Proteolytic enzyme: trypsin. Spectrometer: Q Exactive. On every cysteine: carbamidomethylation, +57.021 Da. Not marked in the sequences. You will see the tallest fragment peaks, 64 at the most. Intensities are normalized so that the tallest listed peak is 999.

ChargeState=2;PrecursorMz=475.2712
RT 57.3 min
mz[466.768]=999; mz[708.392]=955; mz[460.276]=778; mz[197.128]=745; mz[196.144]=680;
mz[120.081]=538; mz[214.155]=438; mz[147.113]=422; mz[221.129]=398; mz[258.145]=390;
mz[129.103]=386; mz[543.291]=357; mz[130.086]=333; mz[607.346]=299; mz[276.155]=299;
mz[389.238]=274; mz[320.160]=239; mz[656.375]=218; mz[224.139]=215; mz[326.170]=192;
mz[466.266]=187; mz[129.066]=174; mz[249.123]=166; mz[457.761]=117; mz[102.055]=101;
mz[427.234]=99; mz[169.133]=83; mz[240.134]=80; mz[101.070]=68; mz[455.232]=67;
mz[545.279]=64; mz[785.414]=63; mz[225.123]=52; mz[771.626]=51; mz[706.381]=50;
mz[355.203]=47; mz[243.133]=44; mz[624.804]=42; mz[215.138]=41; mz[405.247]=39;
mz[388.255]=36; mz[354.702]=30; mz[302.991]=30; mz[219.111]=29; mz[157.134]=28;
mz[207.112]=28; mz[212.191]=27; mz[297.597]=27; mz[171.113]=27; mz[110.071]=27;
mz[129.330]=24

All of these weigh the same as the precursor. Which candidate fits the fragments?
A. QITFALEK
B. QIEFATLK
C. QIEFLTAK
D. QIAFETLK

A, QITFALEK. Matches among the b and y ions: 7 for A, 3 for B, 3 for C and 3 for D.

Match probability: 99%
Annotated peaks:
m/z 147.113: y1
m/z 276.155: y2
m/z 389.238: y3
m/z 460.276: y4
m/z 607.346: y5
m/z 708.392: y6
m/z 354.702: y6(2+)
m/z 129.103: y1-H2O
m/z 130.086: y1-NH3
m/z 258.145: y2-H2O
m/z 224.139: b2-H2O
m/z 225.123: b2-NH3
m/z 326.170: b3-NH3
m/z 543.291: b5-H2O
m/z 656.375: b6-H2O
m/z 785.414: b7-H2O
m/z 101.070: a1
m/z 214.155: a2
m/z 466.266: precursor-H2O(2+)
m/z 197.128: internal IT-H2O
m/z 215.138: internal IT
m/z 219.111: internal FA
m/z 221.129: internal TF-CO
m/z 243.133: internal LE
m/z 249.123: internal TF
m/z 320.160: internal TFA
m/z 102.055: imm E
m/z 120.081: imm F